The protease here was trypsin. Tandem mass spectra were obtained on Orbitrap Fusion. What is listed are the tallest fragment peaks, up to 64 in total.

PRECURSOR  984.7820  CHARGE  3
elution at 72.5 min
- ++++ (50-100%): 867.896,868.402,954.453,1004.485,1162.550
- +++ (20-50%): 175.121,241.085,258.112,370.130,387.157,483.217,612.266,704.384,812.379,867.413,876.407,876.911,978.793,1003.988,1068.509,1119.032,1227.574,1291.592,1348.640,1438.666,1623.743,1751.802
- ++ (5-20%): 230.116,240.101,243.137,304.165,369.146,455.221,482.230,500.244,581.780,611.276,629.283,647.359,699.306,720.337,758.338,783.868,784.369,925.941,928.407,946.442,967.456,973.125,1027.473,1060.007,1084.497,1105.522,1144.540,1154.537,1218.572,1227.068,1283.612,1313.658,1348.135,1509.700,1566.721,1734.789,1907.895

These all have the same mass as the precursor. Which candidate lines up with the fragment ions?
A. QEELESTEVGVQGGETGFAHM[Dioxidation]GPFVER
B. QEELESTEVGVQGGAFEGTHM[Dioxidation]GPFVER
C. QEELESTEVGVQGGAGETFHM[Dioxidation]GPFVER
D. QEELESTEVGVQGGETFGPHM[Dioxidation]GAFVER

Choose B, QEELESTEVGVQGGAFEGTHM[Dioxidation]GPFVER. b and y ions matched: 26 for A, 30 for B, 27 for C and 23 for D.

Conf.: 0.90
Fragment matches:
1162.550 y10
954.453 y18²⁺
1004.485 y8
868.402 y16-NH3²⁺ iso1
867.896 y16-NH3²⁺
370.130 b3-NH3
1003.988 y19²⁺
867.413 y7
978.793 p-H2O³⁺
1227.574 y23²⁺ iso1
1623.743 y15
812.379 y15²⁺
483.217 b4-NH3
387.157 b3
704.384 y6
258.112 b2
1291.592 y11
876.911 y16²⁺ iso1
1438.666 y12
241.085 b2-NH3
1348.640 y25²⁺ iso1
1119.032 y21²⁺
1068.509 y20²⁺
612.266 b5-NH3
876.407 y16²⁺
175.121 y1
1751.802 y16
369.146 b3-H2O
482.230 b4-H2O
1227.068 y23²⁺
611.276 b5-H2O
925.941 y17²⁺
243.137 int. EL
1105.522 y9
1566.721 y14
1283.612 y24²⁺
240.101 b2-H2O
230.116 a2
928.407 b8-H2O
1027.473 b9-H2O
1144.540 y10-H2O
647.359 y5
304.165 y2
1348.135 y25²⁺
1509.700 y13
1084.497 b10-H2O
784.369 y14²⁺ iso1
1734.789 y16-NH3
783.868 y14²⁺
500.244 b4
629.283 b5
1907.895 y18
581.780 y10²⁺